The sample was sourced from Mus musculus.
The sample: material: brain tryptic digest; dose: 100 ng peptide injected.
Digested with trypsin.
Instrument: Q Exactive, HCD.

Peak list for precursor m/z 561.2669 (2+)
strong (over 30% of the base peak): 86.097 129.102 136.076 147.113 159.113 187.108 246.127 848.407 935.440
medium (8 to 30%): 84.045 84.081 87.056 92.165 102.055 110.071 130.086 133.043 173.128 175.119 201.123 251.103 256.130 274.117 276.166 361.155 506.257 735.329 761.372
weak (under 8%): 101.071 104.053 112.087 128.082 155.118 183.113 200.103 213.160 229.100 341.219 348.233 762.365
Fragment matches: 147.11 y1 +K, 761.37 y7, 848.41 y8 +S, 274.12 b2 +C[+57.0215]L, 361.16 b3 +S, 129.10 y1-18, 130.09 y1-17, 133.04 a1, 246.13 a2, 84.08 K-17 immonium, 86.10 L/I immonium
Suggested sequence: C[+57.0215]LSPDDSTVK
Chance of being right: 0.90
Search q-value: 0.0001; Protein match: Microtubule-associated protein 1A (Map1a, Q9QYR6); Location: 979-988; Order not shown by the fragments: C1-L2, P4-V9